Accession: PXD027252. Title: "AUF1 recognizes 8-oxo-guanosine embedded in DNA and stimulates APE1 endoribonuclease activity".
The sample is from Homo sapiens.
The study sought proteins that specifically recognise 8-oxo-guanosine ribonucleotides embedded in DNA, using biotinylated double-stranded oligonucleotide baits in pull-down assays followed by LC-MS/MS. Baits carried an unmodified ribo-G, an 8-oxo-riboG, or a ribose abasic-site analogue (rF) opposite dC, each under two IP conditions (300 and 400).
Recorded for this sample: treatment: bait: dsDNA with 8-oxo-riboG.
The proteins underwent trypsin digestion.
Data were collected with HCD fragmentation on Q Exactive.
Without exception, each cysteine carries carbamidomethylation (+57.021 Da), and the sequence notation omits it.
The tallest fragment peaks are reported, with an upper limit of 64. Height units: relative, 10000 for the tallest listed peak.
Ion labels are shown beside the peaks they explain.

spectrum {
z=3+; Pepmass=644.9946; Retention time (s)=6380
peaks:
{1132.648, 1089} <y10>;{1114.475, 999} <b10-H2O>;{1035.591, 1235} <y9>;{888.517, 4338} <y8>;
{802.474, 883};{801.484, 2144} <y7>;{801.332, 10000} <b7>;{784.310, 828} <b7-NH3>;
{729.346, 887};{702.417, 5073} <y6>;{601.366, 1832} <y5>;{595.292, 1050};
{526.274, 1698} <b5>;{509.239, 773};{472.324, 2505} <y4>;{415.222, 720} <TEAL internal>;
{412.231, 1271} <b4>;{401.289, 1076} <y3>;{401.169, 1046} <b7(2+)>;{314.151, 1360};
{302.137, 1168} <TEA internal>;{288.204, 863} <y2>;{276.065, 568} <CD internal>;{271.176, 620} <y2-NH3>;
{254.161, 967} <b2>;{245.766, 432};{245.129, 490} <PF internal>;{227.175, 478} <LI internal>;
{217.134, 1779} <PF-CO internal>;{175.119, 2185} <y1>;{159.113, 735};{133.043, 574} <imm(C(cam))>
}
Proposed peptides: {"RPSANCDPFSVTEALIR": 0.99}
Modified residues: only the fixed ones
Elemental formula: C82H133N25O27S
Monoisotopic mass: 1931.9523 Da
Mass error: +5.0 ppm
Organism: Homo sapiens